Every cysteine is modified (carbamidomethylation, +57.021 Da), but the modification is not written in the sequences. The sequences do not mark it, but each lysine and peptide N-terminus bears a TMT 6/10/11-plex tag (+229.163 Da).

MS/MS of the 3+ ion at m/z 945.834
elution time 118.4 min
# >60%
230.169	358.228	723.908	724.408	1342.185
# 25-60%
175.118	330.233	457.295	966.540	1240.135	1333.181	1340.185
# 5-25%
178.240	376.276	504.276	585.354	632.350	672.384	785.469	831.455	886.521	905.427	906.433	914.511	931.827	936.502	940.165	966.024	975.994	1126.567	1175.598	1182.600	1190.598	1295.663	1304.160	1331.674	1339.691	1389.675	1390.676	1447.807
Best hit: QVQSLTCEVDALKGTNESLER - near certain, 99%
Mods: only the fixed ones; Matched intensity: 57%; Bonds covered: 11 of 20; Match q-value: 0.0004; Taxon: Felis catus; Neutral mass: 2834.480 Da; Stretches of unproven order: C7-E8, V9-D10, A11-K13, G14-E17, S18-E20
What each peak is:
- 175.118: y1
- 230.169: whole tag
- 330.233: a1
- 358.228: b1
- 457.295: b2
- 504.276: y4
- 585.354: b3
- 672.384: b4
- 723.908: y11^2
- 724.408: y11^2 iso1
- 785.469: b5
- 886.521: b6
- 905.427: y8
- 906.433: y8 iso1
- 940.165: parent-17^3
- 966.024: b13^2
- 1175.598: b8
- 1389.675: b10
- 1390.676: b10 iso1

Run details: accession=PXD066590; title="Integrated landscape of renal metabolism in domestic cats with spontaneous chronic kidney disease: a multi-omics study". Sample origin: Felis catus. Enzyme: trypsin. Mass spectrometer: Orbitrap Fusion Lumos.